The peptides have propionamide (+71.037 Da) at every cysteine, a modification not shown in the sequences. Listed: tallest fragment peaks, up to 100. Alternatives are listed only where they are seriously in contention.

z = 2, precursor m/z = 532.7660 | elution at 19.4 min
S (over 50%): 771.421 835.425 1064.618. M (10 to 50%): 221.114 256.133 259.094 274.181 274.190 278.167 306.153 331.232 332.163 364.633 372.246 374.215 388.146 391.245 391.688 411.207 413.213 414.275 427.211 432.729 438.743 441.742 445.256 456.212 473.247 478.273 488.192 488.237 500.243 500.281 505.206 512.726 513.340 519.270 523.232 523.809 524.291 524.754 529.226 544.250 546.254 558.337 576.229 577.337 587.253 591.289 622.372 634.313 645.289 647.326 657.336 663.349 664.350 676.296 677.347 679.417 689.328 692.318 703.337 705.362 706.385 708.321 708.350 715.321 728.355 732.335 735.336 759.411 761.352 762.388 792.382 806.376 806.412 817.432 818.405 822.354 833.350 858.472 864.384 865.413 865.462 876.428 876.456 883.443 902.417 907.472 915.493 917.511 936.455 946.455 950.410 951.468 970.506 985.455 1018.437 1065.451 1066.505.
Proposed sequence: TQEEVM(ox)ALK (prob. 0.90)
Modifications: oxidation on M6 | Monoisotopic mass: 1063.5220 Da | Mass error: -4.2 ppm | Share of listed intensity explained: 18% | Bonds covered: 5 of 8 | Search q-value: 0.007 | Neutral mass: 1063.517 Da
Assignments: y3 = 331.232; y8-H2O++ = 473.247; y4 = 478.273; b4 = 488.192; y5-CH4SO = 513.340; y5 = 577.337; y6 = 706.385; y7-CH4SO = 771.421; y7-NH3 = 818.405; y7 = 835.425; y8-NH3 = 946.455

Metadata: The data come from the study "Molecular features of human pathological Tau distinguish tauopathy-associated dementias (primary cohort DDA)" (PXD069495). Sample origin: Homo sapiens. Conditions of this sample: material: cerebral cortex; clinical group: chronic traumatic encephalopathy; extract: sarkosyl-insoluble fraction. Digestion of the proteins employed trypsin. Run on timsTOF Pro.